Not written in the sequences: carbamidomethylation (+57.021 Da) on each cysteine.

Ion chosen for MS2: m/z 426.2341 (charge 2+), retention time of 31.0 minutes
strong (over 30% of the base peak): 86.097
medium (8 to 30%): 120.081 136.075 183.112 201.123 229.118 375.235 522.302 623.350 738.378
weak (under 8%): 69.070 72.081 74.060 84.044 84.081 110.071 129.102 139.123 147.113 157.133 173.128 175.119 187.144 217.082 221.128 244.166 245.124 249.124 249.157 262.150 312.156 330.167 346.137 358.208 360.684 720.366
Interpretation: IDTFISR
Estimated confidence: 99%
Modifications: none
Chemical formula: C38H62N10O12
Matched intensity: 81%
Bond coverage: 6 of 6
Protein: RNA helicase (SMACR_07645, A0A8S8ZWU4)
Residues: 1054-1060
Species: Sordaria macrospora
Order not shown by the fragments: none
Matched peaks: 175.119 -> y(1), 262.150 -> y(2), 375.235 -> y(3), 522.302 -> y(4), 623.350 -> y(5), 738.378 -> y(6), 229.118 -> b(2), 330.167 -> b(3), 245.124 -> y(2)-17, 358.208 -> y(3)-17, 720.366 -> y(6)-18, 360.684 -> y(6)-18(2+), 312.156 -> b(3)-18, 201.123 -> a(2), 217.082 -> int(DT), 221.128 -> int(TF-28), 249.124 -> int(TF), 74.060 -> imm. T, 86.097 -> imm. L/I, 120.081 -> imm. F

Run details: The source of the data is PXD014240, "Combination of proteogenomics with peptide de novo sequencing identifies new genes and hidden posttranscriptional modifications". Taxonomy: Sordaria macrospora. Conditions of this sample: strain: R19027 (wild type); genotype: wild type; genome: PRJNA391581; material: mycelium; time: 7 days; medium: BMM liquid medium; method: trypsin digestion, pH 8. Proteolytic enzyme: trypsin.